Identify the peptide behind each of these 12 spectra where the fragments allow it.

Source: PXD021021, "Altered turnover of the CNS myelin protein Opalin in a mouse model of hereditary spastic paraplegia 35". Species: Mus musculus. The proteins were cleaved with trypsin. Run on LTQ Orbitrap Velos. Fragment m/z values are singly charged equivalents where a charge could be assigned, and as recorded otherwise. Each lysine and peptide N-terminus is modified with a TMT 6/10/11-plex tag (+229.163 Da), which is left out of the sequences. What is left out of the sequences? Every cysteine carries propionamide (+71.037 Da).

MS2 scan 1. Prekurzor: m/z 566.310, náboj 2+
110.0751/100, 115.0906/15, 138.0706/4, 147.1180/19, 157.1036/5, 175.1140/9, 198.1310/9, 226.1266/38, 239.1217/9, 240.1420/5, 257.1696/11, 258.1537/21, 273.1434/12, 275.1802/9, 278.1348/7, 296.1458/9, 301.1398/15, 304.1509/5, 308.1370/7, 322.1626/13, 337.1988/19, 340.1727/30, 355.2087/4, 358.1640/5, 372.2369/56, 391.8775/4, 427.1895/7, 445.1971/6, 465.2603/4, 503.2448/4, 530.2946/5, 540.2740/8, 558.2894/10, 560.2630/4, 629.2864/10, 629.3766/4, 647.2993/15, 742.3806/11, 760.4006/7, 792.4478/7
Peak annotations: none
Peptide call: no reliable match

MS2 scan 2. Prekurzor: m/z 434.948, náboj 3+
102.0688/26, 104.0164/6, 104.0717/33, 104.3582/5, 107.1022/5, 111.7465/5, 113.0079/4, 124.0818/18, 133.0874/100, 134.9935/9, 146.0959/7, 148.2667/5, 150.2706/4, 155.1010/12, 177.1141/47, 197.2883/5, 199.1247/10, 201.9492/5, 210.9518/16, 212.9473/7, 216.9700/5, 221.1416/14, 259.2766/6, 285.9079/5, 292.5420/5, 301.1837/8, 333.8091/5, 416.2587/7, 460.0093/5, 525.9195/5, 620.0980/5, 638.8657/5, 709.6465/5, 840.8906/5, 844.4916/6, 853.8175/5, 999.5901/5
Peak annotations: none
Peptide call: unidentified

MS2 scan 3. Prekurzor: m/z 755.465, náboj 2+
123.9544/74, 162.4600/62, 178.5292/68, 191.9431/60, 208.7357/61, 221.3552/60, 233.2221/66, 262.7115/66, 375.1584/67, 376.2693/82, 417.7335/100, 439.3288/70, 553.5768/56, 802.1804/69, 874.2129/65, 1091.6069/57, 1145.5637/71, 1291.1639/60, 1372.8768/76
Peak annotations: none
Peptide call: no reliable match

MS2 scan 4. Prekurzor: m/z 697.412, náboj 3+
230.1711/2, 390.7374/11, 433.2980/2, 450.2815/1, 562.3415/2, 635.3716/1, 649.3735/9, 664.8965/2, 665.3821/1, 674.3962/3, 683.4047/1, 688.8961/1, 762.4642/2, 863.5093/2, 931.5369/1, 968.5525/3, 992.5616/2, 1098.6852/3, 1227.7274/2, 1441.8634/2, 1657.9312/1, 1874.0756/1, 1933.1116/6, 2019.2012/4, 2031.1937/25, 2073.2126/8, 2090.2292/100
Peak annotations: none
Peptide call: unknown

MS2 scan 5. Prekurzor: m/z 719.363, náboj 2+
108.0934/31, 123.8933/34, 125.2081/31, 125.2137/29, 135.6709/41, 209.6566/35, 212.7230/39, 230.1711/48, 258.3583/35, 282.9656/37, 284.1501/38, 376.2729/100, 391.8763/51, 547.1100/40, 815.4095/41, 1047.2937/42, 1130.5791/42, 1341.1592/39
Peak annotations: none
Peptide call: unidentified

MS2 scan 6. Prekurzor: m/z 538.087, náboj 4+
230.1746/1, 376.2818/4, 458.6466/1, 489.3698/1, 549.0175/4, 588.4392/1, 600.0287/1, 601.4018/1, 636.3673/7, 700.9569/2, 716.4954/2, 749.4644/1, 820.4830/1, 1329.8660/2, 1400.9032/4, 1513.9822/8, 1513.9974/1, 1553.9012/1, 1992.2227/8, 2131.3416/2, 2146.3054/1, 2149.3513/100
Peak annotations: 376.2818 = y1, 636.3673 = y3, 749.4644 = y4, 820.4830 = y5, 601.4018 = b4 2+, 1329.8660 = b5, 1400.9032 = b6, 700.9569 = b6 2+, 1513.9822 = b7, 549.0175 = b8 3+, 2149.3513 = prec, 230.1746 = intact tag
Peptide call: KKQEQALMEK [fairly high, 85%]

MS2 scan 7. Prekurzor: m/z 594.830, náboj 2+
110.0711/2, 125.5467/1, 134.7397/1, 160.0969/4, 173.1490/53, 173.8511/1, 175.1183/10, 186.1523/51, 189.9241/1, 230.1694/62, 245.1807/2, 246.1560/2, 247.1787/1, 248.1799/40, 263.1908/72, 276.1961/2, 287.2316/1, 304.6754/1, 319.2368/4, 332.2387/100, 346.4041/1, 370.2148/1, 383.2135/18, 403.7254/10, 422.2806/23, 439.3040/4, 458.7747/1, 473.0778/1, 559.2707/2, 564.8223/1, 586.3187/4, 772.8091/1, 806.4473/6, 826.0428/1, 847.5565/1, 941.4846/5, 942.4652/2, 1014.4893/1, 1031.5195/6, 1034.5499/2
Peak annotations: none
Peptide call: not identified

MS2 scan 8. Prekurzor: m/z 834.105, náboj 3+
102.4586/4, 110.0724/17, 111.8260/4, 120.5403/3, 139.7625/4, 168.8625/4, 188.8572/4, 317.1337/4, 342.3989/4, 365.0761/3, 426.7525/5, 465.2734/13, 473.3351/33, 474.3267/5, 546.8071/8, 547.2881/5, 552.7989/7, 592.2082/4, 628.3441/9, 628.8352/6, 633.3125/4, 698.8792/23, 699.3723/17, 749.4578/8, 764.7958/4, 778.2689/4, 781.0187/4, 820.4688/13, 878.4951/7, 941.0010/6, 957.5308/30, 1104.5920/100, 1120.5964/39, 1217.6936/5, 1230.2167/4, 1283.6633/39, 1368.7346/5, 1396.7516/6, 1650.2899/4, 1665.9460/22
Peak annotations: none
Peptide call: unassigned

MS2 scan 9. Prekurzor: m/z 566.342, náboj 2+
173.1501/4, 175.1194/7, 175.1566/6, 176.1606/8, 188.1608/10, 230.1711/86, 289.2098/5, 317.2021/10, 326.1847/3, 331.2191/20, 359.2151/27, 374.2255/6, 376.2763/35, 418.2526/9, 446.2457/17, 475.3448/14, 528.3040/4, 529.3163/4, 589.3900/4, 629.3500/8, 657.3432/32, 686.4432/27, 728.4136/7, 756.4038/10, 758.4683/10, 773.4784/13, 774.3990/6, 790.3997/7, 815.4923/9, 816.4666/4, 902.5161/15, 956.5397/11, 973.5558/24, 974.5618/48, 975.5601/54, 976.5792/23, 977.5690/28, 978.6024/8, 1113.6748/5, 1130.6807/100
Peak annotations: 376.2763 = y1, 475.3448 = y2, 758.4683 = y5, 815.4923 = y6, 317.2021 = b1, 374.2255 = b2, 528.3040 = b4, 657.3432 = b5, 756.4038 = b6, 289.2098 = a1, 629.3500 = a5, 728.4136 = a6, 230.1711 = intact tag
Peptide call: SGPGEVK [low, 55%]

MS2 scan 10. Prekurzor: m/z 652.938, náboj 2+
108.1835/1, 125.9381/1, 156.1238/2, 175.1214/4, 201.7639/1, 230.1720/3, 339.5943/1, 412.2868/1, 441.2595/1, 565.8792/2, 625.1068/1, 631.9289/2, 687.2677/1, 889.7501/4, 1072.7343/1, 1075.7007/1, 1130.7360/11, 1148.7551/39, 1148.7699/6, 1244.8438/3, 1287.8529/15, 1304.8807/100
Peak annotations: none
Peptide call: no confident match

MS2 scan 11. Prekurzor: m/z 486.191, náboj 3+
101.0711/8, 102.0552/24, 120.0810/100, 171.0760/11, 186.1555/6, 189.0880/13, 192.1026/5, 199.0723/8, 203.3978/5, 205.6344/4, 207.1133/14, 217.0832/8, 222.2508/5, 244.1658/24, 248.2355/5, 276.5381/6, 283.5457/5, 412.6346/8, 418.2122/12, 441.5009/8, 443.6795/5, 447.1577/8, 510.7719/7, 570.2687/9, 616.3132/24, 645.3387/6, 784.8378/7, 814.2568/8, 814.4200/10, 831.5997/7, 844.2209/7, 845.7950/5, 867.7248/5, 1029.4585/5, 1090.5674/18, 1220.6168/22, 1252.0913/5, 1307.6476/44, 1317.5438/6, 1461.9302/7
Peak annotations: none
Peptide call: no peptide assigned

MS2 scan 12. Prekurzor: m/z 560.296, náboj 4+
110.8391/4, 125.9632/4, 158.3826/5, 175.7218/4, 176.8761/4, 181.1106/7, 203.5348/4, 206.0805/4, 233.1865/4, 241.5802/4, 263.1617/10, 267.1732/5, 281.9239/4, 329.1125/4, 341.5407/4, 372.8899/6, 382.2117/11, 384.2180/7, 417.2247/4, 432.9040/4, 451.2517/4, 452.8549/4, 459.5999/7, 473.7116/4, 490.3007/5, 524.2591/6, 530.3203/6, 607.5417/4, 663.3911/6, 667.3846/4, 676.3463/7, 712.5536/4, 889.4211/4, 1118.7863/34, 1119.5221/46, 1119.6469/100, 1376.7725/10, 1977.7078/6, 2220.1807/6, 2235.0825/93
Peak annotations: none
Peptide call: no peptide assigned